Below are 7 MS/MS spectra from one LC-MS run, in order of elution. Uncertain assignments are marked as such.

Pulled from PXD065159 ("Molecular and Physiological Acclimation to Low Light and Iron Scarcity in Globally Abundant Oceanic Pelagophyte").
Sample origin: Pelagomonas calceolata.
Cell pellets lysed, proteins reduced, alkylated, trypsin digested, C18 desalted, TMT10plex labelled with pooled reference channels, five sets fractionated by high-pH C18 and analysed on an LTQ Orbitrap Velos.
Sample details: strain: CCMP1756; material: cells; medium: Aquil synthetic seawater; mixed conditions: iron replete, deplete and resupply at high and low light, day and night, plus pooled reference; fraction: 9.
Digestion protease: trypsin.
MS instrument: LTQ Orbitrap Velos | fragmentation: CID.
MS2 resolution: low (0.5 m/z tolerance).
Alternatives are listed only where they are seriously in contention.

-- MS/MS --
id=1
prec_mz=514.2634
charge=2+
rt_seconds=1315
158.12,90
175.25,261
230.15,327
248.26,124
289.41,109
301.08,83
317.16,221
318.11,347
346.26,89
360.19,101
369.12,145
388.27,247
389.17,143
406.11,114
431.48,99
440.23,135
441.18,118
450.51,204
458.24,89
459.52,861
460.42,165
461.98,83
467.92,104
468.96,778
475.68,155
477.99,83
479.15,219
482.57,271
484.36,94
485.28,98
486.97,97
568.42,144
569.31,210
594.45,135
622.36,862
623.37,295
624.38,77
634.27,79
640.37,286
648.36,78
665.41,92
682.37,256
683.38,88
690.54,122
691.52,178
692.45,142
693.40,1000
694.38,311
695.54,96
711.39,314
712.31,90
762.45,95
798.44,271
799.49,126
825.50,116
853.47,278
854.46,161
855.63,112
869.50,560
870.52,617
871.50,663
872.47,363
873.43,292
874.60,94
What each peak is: [(158.12, "y1-NH3"), (175.25, "y1"), (317.16, "b1 or y2-H2O"), (388.27, "b2"), (406.11, "y3"), (459.52, "b3"), (460.42, "b3 M+1"), (569.31, "y4"), (622.36, "b4"), (623.37, "b4 M+1"), (640.37, "y5"), (693.40, "b5"), (694.38, "b5 M+1"), (711.39, "y6"), (712.31, "y6 M+1"), (853.47, "b6"), (854.46, "b6 M+1")]
Candidate: [TMT6plex]-SAAYAC[Carbamidomethyl]R 99%
Calculated monoisotopic mass: 1026.5120 Da | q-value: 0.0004

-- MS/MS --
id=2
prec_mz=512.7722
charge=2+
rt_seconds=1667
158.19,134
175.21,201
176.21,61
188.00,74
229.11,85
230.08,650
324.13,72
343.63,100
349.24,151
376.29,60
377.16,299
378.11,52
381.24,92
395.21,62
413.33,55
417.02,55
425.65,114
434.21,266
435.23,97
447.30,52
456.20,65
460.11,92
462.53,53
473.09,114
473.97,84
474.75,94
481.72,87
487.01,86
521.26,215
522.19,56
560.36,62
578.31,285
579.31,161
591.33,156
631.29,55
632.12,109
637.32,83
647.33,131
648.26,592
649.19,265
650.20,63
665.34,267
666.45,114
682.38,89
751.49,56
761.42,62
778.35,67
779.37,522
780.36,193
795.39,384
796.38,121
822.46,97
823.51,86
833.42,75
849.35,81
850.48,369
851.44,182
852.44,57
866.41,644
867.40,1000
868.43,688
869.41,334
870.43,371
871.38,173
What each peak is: [(175.21, "y1"), (229.11, "y2-NH3"), (349.24, "a1"), (377.16, "b1"), (378.11, "b1 M+1"), (434.21, "b2"), (435.23, "b2 M+1"), (447.30, "y4"), (521.26, "b3"), (522.19, "b3 M+1"), (560.36, "b4-H2O"), (578.31, "b4"), (591.33, "y6"), (631.29, "y7-NH3"), (637.32, "a5"), (647.33, "b5-H2O"), (648.26, "y7"), (649.19, "y7 M+1"), (665.34, "b5"), (666.45, "b5 M+1"), (761.42, "b6-H2O"), (779.37, "b6"), (780.36, "b6 M+1"), (822.46, "a7"), (833.42, "b7-NH3"), (850.48, "b7"), (851.44, "b7 M+1")]
Candidate: [TMT6plex]-FGSGSNAR 99%
Calculated monoisotopic mass: 1023.5300 Da | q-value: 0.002

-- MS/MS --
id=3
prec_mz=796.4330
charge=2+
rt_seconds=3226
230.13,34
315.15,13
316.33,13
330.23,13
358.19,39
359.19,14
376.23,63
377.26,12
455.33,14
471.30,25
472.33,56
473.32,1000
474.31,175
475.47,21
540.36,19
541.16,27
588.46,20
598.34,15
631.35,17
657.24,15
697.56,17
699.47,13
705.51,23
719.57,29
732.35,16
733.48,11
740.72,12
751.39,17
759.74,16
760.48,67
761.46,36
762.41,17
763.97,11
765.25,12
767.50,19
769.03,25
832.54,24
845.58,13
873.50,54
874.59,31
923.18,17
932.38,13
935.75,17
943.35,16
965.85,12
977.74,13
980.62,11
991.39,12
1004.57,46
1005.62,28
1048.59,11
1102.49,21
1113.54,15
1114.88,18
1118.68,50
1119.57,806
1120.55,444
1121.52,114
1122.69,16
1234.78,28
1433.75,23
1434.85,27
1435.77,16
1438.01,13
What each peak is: [(358.19, "b1"), (376.23, "y1"), (377.26, "y1 M+1"), (471.30, "b2"), (472.33, "y6-H2O²⁺"), (473.32, "y2"), (474.31, "y2 M+1"), (588.46, "y3"), (760.48, "b4"), (761.46, "b4 M+1"), (832.54, "y5"), (873.50, "b5"), (874.59, "b5 M+1"), (1004.57, "b6"), (1005.62, "b6 M+1"), (1102.49, "b7-NH3"), (1119.57, "b7"), (1120.55, "b7 M+1"), (1234.78, "y8")]
Candidate: [TMT6plex]-QLC[Carbamidomethyl]ELMDPK[TMT6plex] 99%
Calculated monoisotopic mass: 1590.8515 Da | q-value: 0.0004

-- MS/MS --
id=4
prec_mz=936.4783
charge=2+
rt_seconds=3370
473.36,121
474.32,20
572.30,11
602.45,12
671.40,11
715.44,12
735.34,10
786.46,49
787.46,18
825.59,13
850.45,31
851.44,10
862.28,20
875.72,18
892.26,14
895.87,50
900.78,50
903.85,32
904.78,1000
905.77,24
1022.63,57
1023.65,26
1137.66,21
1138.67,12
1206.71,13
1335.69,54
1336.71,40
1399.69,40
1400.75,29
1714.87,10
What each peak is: [(473.36, "y2"), (474.32, "y2 M+1"), (602.45, "y3"), (715.44, "y4"), (850.45, "b5"), (851.44, "b5 M+1"), (1022.63, "y6"), (1023.65, "y6 M+1"), (1137.66, "y7"), (1138.67, "y7 M+1"), (1399.69, "b9"), (1400.75, "b9 M+1")]
Candidate: [TMT6plex]-M[Oxidation]QMVDFC[Carbamidomethyl]LEPK[TMT6plex] 60%; else [TMT6plex]-MQM[Oxidation]VDFC[Carbamidomethyl]LEPK[TMT6plex] 30%
The fragments leave the site open.

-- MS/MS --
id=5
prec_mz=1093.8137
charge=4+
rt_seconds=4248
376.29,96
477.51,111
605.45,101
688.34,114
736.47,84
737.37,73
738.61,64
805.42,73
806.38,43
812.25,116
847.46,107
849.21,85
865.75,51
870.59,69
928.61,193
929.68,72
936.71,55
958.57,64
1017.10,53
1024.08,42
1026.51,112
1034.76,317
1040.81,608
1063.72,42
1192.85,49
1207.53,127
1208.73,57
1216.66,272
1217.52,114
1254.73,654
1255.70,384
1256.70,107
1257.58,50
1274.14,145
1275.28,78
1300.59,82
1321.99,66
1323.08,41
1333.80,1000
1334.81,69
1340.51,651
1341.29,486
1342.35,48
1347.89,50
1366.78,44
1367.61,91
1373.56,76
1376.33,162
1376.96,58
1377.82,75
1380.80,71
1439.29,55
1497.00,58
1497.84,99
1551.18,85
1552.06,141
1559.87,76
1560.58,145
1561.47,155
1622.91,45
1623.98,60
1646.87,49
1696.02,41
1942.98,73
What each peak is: [(376.29, "y1"), (477.51, "y2"), (605.45, "y3"), (736.47, "y4"), (812.25, "b13²⁺"), (847.46, "y13²⁺ or y5-H2O"), (928.61, "b7"), (929.68, "b7 M+1"), (936.71, "y6"), (1026.51, "y14²⁺"), (1063.72, "a8"), (1216.66, "y18²⁺"), (1254.73, "b9"), (1255.70, "b9 M+1"), (1274.14, "y19²⁺"), (1333.80, "b10-H2O"), (1340.51, "b21²⁺"), (1366.78, "y21-H2O²⁺"), (1380.80, "y10"), (1439.29, "b23²⁺"), (1497.00, "b24²⁺"), (1551.18, "y25-H2O²⁺"), (1559.87, "y25²⁺"), (1622.91, "b13")]
Candidate: [TMT6plex]-AGVLNEDYYPGDVGFDPLGLK[TMT6plex]PTDPAEFAEMQTK[TMT6plex] 90%
Calculated monoisotopic mass: 4371.2229 Da | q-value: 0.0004

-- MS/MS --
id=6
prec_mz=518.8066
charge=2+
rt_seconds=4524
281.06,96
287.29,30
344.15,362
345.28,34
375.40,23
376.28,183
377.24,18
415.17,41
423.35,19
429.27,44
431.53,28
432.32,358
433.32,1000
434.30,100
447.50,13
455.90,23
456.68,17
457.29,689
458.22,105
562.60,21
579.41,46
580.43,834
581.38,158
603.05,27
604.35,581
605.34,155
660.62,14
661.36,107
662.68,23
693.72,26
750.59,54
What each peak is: [(287.29, "b2"), (344.15, "b3"), (376.28, "y1"), (377.24, "y1 M+1"), (429.27, "a4"), (432.32, "y6²⁺"), (433.32, "y2"), (434.30, "y2 M+1"), (457.29, "b4"), (458.22, "b4 M+1"), (580.43, "y3"), (581.38, "y3 M+1"), (604.35, "b5"), (605.34, "b5 M+1"), (661.36, "b6"), (750.59, "y5")]
Candidate: [Acetyl]-MLGLFGK[TMT6plex] 99%
Calculated monoisotopic mass: 1035.5990 Da | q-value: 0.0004

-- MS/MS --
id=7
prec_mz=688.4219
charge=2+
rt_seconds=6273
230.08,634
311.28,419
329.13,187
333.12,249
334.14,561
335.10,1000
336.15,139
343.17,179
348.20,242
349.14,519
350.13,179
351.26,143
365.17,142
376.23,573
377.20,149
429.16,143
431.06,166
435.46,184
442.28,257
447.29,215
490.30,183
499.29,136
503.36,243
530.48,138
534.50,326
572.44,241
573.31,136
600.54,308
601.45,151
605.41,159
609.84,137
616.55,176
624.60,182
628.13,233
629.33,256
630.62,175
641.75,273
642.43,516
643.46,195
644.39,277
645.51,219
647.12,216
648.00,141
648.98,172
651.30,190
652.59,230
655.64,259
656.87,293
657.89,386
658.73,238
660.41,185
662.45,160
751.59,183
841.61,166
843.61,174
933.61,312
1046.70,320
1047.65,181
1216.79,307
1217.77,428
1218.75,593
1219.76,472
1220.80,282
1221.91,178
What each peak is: [(343.17, "b1"), (376.23, "y1"), (377.20, "y1 M+1"), (534.50, "y3"), (605.41, "y4")]
Candidate: [TMT6plex]-LWELATGK[TMT6plex] 65%